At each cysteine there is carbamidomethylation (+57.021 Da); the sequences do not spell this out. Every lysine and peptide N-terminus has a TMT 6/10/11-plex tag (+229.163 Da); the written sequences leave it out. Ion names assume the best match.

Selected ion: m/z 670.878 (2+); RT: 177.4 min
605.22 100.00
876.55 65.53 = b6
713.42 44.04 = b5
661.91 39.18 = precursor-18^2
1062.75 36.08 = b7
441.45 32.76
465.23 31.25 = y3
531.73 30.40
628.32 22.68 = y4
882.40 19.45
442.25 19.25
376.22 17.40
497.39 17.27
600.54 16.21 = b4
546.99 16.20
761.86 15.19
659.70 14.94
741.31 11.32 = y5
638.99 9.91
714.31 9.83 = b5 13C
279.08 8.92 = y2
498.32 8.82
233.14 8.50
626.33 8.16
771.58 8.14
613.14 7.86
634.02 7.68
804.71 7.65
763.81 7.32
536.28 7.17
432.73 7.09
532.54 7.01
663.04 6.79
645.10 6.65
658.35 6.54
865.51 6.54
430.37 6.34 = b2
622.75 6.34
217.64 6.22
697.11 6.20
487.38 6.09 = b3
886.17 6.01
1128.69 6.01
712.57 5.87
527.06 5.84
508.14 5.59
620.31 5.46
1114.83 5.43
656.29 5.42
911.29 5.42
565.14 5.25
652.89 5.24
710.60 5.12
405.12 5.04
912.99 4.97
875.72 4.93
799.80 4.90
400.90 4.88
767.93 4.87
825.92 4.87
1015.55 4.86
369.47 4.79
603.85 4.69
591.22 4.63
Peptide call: SIGLLYWM[+15.9949]L
Assignment confidence: 99%
Theoretical neutral mass: 1339.7413 Da
Intensity explained: 35%
Bond coverage: 6 of 8
Organism: Paratrimastix pyriformis
Peptide ends: one end was not made by the enzyme
Residues the ladder does not order: S1-I2, M8-L9

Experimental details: In terms of species, the sample is from Paratrimastix pyriformis. The sample: material: cells; tmt channels: differential centrifugation subcellular fractions (LOPIT). The peptides result from digestion with trypsin. Instrument = Orbitrap Fusion; fragmentation = CID. Expect fragment mass errors of up to 0.5 m/z.